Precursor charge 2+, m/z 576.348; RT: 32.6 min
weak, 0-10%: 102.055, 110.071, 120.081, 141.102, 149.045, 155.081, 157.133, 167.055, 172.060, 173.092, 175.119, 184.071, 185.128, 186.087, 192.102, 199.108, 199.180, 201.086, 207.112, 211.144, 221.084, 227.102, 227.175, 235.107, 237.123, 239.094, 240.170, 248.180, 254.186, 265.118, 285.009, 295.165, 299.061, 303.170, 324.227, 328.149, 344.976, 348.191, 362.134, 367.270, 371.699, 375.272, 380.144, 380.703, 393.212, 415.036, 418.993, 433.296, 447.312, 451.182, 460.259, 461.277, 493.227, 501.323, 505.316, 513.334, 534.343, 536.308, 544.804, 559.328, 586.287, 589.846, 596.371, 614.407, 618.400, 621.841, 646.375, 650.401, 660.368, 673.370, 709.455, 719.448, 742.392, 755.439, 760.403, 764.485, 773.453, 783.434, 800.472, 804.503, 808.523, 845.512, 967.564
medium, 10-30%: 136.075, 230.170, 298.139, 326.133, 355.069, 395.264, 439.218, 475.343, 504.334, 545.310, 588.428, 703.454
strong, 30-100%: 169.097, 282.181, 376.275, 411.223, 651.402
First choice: IAYTDLVK(+229.16), 99%
Modifications: a TMT 6/10/11-plex tag on K8
Calculated mass: 1150.6801 Da
Explained intensity: 20%
From protein: Glutamate--tRNA ligase (gltX, A0ABX6NET2)
Species: Oceanidesulfovibrio marinus
Stretches of unproven order: I1-A2
Annotated peaks: {"136.075": "imm. Y", "157.133": "a2", "185.128": "b2", "230.170": "intact tag", "348.191": "b3", "376.275": "y1", "475.343": "y2", "588.428": "y3", "703.454": "y4", "804.503": "y5", "967.564": "y6"}

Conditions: Source species: Oceanidesulfovibrio marinus. The proteins underwent trypsin digestion. MS/MS on Q Exactive Plus, fragmentation by HCD.